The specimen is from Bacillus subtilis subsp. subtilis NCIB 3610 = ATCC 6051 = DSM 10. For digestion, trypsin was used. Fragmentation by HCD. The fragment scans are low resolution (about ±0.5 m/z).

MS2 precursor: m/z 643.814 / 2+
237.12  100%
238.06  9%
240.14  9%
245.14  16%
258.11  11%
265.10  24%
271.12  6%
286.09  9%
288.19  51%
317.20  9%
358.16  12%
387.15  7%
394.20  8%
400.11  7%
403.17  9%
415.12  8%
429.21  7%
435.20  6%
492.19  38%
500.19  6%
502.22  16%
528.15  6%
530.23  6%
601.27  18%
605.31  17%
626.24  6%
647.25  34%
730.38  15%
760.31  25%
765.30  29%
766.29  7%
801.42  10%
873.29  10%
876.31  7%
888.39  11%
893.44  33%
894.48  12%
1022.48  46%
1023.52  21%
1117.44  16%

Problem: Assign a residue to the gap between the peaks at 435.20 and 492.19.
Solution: The gap comes to 56.99. The residue that fits is glycine (G), residue mass 57.02.

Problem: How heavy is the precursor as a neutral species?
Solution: Subtract 1.00728 from the m/z and multiply the result by 2: 1285.613 Da.

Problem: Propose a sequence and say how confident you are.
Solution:
1. TYEQC[Carbamidomethyl]IGFLR [99%]

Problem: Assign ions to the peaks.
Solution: 288.19 (y2); 435.20 (y3); 492.19 (y4); 605.31 (y5); 765.30 (y6); 893.44 (y7); 1022.48 (y8); 265.10 (b2); 394.20 (b3); 271.12 (y2-NH3); 876.31 (y7-NH3); 237.12 (a2); 766.29 (y6+i); 894.48 (y7+i); 1023.52 (y8+i)

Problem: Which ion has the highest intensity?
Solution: Ion: a2. m/z: 237.12. Corresponds to the first 2 residues (TY), charge 1+, minus CO.

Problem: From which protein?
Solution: Uncharacterized protein YdcI (ydcI, O31489), residues 541 to 550.